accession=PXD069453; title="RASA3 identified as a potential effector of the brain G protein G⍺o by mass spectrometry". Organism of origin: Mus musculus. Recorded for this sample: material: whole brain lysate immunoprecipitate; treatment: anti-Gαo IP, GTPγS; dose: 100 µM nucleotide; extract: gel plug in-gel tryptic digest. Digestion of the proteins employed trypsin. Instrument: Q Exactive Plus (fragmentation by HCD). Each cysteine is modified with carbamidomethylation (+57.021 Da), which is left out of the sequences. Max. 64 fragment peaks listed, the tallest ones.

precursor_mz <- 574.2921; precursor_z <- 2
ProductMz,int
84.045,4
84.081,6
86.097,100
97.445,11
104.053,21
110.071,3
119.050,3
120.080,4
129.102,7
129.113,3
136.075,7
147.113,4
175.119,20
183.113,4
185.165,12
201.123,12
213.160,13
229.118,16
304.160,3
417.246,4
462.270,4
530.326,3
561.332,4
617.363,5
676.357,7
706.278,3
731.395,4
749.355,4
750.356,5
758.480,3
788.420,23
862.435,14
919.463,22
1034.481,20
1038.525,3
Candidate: IDMGNSLIER (almost certain, 99%)
Chemical formula: C47H82N14O17S | Mass error: -0.6 ppm | Bond coverage: 9 of 9 | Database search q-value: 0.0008 | Protein: Spectrin alpha chain, non-erythrocytic 1 (Sptan1, P16546) | Taxon: Mus musculus | Precursor neutral mass: 1146.570 Da
Annotated peaks: imm(L/I) 86.097; y7 788.420; y8 919.463; imm(M) 104.053; y1 175.119; y9 1034.481; b2 229.118; a2 201.123; y5 617.363; y3 417.246; y6 731.395; imm(E-H2O) 84.045; y2 304.160; y4 530.326; imm(R) 129.113